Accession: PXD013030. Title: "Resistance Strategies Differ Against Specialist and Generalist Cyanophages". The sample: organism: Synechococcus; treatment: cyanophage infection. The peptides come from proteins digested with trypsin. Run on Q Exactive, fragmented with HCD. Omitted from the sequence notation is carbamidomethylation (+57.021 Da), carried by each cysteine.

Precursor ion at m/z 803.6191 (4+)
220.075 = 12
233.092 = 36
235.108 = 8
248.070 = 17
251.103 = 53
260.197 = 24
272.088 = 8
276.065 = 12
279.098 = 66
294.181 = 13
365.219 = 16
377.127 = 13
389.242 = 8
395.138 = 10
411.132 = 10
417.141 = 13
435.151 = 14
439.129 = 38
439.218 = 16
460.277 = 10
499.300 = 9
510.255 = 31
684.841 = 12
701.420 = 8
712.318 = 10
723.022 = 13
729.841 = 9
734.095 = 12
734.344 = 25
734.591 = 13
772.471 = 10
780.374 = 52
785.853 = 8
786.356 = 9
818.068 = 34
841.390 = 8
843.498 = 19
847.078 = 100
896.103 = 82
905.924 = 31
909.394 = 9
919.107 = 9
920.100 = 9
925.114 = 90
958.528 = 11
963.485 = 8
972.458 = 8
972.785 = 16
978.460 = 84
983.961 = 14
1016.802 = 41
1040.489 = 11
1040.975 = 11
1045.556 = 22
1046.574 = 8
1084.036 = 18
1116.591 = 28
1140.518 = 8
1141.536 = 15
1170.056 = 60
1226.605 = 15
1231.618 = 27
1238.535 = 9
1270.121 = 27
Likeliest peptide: YDCSFSLGDSLRPGCQHDASDAAQLAELK
Confidence in the match: 99%
Other possibilities: nothing close
Mods: only the fixed ones | Elemental formula: C134H207N39O49S2 | Share of listed intensity explained: 77% | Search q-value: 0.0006 | Measured neutral mass: 3210.447 Da
Ions assigned:
ion	m/z
internal-CS-CO	220.075
internal-SF	235.108
internal-CS	248.070
a2	251.103
y2	260.197
internal-DC	276.065
b2	279.098
internal-CSF-H2O	377.127
y3	389.242
internal-CSF	395.138
a3	411.132
b3	439.129
y4	460.277
y13^2	684.841
y6	701.420
y20^3	723.022
y27^4	734.095
y27^4 isotope	734.344
y27^4 2nd isotope	734.591
y22^3	780.374
y23^3	818.068
y8	843.498
y24^3	847.078
y25^3	896.103
y17^2	905.924
y26^3	925.114
y9	958.528
y27^3	978.460
y28^3	1016.802
y10	1045.556
y20^2	1084.036
y11	1116.591
y21^2	1141.536
y22^2	1170.056
y23^2	1226.605
y12	1231.618
y24^2	1270.121